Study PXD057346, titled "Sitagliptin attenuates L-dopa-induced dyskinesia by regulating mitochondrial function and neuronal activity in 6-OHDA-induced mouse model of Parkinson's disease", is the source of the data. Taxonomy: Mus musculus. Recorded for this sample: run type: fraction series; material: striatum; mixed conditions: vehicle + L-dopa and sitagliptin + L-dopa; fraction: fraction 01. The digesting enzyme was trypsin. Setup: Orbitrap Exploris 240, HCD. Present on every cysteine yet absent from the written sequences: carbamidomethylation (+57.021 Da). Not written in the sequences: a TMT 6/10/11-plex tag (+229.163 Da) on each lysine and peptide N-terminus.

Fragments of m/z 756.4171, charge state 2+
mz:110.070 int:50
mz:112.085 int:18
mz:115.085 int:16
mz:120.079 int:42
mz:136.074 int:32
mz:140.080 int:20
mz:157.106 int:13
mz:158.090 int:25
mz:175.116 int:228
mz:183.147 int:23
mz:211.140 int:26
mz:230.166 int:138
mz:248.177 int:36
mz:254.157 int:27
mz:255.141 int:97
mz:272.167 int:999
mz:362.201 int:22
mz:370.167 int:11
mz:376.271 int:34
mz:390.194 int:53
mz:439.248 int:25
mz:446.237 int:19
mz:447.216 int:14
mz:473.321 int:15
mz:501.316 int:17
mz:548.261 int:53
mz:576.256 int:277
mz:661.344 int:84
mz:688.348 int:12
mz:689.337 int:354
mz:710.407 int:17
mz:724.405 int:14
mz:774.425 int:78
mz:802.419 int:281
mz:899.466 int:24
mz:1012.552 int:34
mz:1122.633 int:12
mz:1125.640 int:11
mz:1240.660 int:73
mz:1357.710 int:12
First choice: CGELLPLIDPR 99%
Molecular formula: C64[13C]4H115N16[15N]O19S
Monoisotopic mass: 1510.8380 Da
Error: -12.2 ppm
Explained intensity: 90%
Backbone bonds with an ion: 10 of 10
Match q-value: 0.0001
From protein: NAD-dependent protein lipoamidase sirtuin-4, mitochondrial (Sirt4, Q8R216)
Organism: Mus musculus
Observed mass: 1510.820 Da
Assigned peaks:
175.116 y1
272.167 y2
710.407 y6
1122.633 y10
390.194 b1
447.216 b2
576.256 b3
689.337 b4
802.419 b5
899.466 b6
1012.552 b7
1125.640 b8
1240.660 b9
157.106 y1-18
158.090 y1-17
254.157 y2-18
255.141 y2-17
370.167 y3-17
362.201 a1
548.261 a3
661.344 a4
774.425 a5
183.147 int LP-28
211.140 int LP
439.248 int PLID
112.085 immonium R-17
230.166 whole tag